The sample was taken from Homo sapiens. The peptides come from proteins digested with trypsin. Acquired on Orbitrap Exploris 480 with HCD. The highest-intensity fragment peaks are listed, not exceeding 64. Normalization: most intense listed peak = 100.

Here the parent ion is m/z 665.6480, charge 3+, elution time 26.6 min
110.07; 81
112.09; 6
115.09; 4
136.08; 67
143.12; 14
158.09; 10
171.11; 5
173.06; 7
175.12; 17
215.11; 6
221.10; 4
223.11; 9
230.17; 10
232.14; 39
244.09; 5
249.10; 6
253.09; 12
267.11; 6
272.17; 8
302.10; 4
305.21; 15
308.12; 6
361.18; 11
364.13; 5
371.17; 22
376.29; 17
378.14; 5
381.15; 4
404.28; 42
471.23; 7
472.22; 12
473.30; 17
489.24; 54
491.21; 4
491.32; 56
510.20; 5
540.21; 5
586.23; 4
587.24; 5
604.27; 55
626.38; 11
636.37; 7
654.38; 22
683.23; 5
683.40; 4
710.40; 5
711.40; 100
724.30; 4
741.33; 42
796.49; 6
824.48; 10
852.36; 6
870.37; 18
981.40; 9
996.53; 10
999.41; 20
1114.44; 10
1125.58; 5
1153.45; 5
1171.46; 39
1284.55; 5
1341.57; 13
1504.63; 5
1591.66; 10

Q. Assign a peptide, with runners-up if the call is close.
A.
  [TMTpro]-VSYGIGDEEHDQEGR, 0.99

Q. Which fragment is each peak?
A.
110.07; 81 immonium H
112.09; 6 immonium R-NH3
115.09; 4 unknown
136.08; 67 immonium Y
143.12; 14 internal-GI-CO
158.09; 10 y1-NH3
171.11; 5 internal-GI
173.06; 7 internal-GD
175.12; 17 y1
215.11; 6 y2-NH3
221.10; 4 unknown
223.11; 9 unknown
230.17; 10 unknown
232.14; 39 y2
244.09; 5 internal-DQ
249.10; 6 internal-EH-H2O
253.09; 12 internal-HD
267.11; 6 internal-EH
272.17; 8 unknown
302.10; 4 internal-GDE
305.21; 15 cleaved tag
308.12; 6 internal-SYG
361.18; 11 y3
364.13; 5 unknown
371.17; 22 y6(2+)
376.29; 17 a1
378.14; 5 unknown
381.15; 4 internal-HDQ
404.28; 42 b1
471.23; 7 y4-H2O
472.22; 12 y4-NH3
473.30; 17 b2-H2O
489.24; 54 y4
491.21; 4 y8-H2O(2+)
491.32; 56 b2
510.20; 5 internal-EHDQ
540.21; 5 unknown
586.23; 4 y10(2+)
587.24; 5 y5-NH3
604.27; 55 y5
626.38; 11 a3
636.37; 7 b3-H2O
654.38; 22 b3
683.23; 5 unknown
683.40; 4 a4
710.40; 5 unknown
711.40; 100 b4
724.30; 4 y6-NH3
741.33; 42 y6
796.49; 6 a5
824.48; 10 b5
852.36; 6 y7-H2O
870.37; 18 y7
981.40; 9 y8-H2O
996.53; 10 b7
999.41; 20 y8
1114.44; 10 y9
1125.58; 5 b8
1153.45; 5 y10-H2O
1171.46; 39 y10
1284.55; 5 y11
1341.57; 13 y12
1504.63; 5 y13
1591.66; 10 y14

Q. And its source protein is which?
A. DNA repair nuclease/redox regulator APEX1 (APEX1, P27695), residues 142 to 156.

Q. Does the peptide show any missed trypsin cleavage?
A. No missed cleavages.

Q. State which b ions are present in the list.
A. b1, b2, b3, b4, b5, b7 and b8.

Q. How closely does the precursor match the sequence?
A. The mass error is -4.0 ppm, as the calculated m/z is 665.6507.